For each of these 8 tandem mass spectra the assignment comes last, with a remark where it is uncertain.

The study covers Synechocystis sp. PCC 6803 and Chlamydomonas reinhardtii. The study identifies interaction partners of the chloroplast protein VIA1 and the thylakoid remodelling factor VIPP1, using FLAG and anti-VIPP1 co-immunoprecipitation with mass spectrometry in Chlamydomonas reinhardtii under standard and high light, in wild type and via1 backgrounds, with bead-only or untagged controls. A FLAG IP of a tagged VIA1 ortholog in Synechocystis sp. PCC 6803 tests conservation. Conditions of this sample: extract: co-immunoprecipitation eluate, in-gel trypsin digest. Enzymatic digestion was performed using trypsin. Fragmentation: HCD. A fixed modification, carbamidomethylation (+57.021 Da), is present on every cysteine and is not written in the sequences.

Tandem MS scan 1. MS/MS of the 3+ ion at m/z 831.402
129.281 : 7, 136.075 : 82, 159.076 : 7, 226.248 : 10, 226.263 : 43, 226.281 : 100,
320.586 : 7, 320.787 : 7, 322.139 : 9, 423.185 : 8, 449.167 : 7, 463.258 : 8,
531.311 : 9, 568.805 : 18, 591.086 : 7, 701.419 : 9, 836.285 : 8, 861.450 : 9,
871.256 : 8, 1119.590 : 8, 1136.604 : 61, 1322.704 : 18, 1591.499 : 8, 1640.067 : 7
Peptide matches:
1. TGYTGEDGFEISVPNSHAVALAEK - 90%
Cleavages seen: 8 of 23; Observed mass: 2491.184 Da
Ions assigned:
  531.31 y5
  701.42 y7
  463.26 y9++
  1136.60 y11
  568.81 y11++
  1322.70 y13
  159.08 b2
  322.14 b3
  423.19 b4
  449.17 int. EDGF
  136.08 immonium Y

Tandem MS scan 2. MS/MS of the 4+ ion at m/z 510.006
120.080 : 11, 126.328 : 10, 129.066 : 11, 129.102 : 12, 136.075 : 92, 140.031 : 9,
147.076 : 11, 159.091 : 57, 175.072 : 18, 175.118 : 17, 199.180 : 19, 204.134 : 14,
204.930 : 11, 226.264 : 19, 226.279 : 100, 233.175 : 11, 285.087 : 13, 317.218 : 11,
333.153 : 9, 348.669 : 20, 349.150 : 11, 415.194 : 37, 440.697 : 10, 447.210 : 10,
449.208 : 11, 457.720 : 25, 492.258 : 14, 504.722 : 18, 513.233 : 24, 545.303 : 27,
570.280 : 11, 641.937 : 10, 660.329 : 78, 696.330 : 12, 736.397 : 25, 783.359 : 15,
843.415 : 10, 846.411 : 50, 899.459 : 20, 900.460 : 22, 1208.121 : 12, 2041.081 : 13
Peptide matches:
1. KDHSEVSNQLYANYAIGK - 90%
Cleavages seen: 8 of 17; Observed mass: 2035.995 Da
Ions assigned:
  204.13 y2
  317.22 y3
  736.40 y7
  899.46 y8
  696.33 b6
  348.67 b6++
  783.36 b7
  449.21 b8++
  513.23 b9++
  129.10 y1-H2O
  440.70 b8-NH3++
  504.72 b9-NH3++
  349.15 int. YAN
  136.08 immonium Y
  900.46 y8 M+1

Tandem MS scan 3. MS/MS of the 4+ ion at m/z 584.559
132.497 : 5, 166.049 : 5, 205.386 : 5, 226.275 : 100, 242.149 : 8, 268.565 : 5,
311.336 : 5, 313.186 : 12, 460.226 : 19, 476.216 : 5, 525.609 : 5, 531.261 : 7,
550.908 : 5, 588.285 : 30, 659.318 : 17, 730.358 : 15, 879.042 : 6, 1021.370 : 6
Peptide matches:
1. AAIGLAAPAPAAAATASSAAAAGAGGGNR - 60%
Observed mass: 2334.207 Da
Ions assigned:
  460.23 y5
  531.26 y6
  588.29 y7
  659.32 y8
  730.36 y9
  313.19 b4
  242.15 int. AIG

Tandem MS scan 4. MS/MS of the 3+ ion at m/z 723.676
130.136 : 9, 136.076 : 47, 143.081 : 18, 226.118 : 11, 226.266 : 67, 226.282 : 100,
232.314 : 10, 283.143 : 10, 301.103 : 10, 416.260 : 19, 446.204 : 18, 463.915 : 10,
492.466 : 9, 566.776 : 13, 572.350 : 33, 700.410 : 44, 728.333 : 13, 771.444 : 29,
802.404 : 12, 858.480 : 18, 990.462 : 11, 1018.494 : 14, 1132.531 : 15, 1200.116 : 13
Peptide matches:
1. GGYPAPQGPYYCSAGAGVAIGR - 90%
Cleavages seen: 8 of 21; Observed mass: 2168.006 Da
Ions assigned:
  416.26 y4
  572.35 y6
  700.41 y8
  771.44 y9
  858.48 y10
  1018.49 y11
  446.20 b5
  728.33 b8
  226.12 int. PQ
  136.08 immonium Y

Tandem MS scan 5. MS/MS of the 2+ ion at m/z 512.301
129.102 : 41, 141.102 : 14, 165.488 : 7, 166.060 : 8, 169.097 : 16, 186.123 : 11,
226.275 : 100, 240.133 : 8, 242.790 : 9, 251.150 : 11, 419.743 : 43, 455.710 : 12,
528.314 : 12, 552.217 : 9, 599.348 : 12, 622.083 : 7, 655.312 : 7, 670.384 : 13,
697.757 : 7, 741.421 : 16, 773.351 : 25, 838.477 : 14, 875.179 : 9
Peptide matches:
1. GKPAAAPAAAAK - 90%
Cleavages seen: 5 of 11; Observed mass: 1022.587 Da
Ions assigned:
  528.31 y6
  599.35 y7
  670.38 y8
  741.42 y9
  838.48 y10
  419.74 y10++
  186.12 b2
  129.10 y1-H2O
  169.10 b2-NH3
  240.13 b6-NH3++

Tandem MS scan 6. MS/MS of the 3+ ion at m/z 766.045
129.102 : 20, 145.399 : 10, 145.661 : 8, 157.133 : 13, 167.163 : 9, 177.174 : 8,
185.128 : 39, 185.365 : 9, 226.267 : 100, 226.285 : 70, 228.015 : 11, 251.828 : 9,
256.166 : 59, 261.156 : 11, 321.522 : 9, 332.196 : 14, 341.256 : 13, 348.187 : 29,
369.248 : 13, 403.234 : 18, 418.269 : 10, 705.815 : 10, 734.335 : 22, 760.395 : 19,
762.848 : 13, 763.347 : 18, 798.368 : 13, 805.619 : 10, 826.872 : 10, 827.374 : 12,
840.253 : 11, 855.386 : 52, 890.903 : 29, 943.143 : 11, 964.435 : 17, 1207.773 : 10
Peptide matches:
1. LAALFAGGAGGGGGGGGGGGHGGGGAISNK - 90%
Cleavages seen: 13 of 29; Observed mass: 2295.113 Da
Ions assigned:
  261.16 y2
  348.19 y3
  760.40 y9
  705.82 y19++
  734.34 y20++
  762.85 y21++
  798.37 y22++
  826.87 y23++
  855.39 y24++
  890.90 y25++
  964.44 y26++
  185.13 b2
  256.17 b3
  369.25 b4
  129.10 y1-H2O
  157.13 a2
  341.26 a4
  332.20 int. ALF
  403.23 int. AALF
  763.35 y21++ M+1
  827.37 y23++ M+1

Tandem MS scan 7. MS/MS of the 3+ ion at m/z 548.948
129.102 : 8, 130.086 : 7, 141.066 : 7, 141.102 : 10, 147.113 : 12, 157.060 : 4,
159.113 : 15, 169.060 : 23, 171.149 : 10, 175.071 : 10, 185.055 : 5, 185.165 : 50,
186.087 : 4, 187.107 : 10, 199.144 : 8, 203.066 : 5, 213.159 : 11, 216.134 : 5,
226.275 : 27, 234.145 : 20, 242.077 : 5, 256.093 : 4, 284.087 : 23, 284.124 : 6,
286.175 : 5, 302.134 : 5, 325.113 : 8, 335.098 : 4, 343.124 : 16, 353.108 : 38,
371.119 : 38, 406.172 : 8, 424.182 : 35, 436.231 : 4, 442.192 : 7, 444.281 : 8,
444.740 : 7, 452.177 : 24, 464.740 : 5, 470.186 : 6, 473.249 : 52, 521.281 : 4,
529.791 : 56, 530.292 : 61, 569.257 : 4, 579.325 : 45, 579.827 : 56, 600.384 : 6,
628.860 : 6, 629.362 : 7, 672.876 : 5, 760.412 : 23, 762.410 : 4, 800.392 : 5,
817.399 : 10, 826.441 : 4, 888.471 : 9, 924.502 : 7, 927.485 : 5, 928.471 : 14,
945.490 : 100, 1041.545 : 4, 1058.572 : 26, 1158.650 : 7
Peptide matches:
1. EGDSVVIGQCRPLSK - 99%
Cleavages seen: 10 of 14; Observed mass: 1643.822 Da
Ions assigned:
  147.11 y1
  234.15 y2
  444.28 y4
  600.38 y5
  760.41 y6
  888.47 y7
  444.74 y7++
  945.49 y8
  473.25 y8++
  1058.57 y9
  529.79 y9++
  579.33 y10++
  628.86 y11++
  129.10 y1-H2O
  130.09 y1-NH3
  216.13 y2-H2O
  927.49 y8-H2O
  928.47 y8-NH3
  464.74 y8-NH3++
  1041.55 y9-NH3
  521.28 y9-NH3++
  169.06 b2-H2O
  284.09 b3-H2O
  371.12 b4-H2O
  470.19 b5-H2O
  569.26 b6-H2O
  159.11 int. SV-CO
  171.15 int. VV-CO
  175.07 int. DS-CO
  185.06 int. DS-H2O
  185.17 int. VI-CO
  186.09 int. GQ
  187.11 int. SV
  199.14 int. VV
  203.07 int. DS
  213.16 int. VI
  284.12 int. DSV-H2O
  286.18 int. SVV
  302.13 int. DSV
  530.29 y9++ M+1
  579.83 y10++ M+1
  629.36 y11++ M+1

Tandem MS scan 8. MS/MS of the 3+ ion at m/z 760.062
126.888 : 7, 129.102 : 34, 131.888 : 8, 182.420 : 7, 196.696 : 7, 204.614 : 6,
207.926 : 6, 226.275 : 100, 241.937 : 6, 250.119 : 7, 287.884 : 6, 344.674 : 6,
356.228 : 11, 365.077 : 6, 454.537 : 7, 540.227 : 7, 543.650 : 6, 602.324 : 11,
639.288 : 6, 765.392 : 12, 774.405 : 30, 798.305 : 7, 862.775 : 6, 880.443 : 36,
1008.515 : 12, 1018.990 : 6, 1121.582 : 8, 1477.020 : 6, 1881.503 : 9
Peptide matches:
1. LKNYPDPTEVLDKYGADALR - 90%
Cleavages seen: 8 of 19; Observed mass: 2277.164 Da
Ions assigned:
  602.32 y6
  765.39 y7
  1008.52 y9
  1121.58 y10
  774.41 y14++
  880.44 y16++
  1018.99 y18++
  356.23 b3
  540.23 int. PDPTE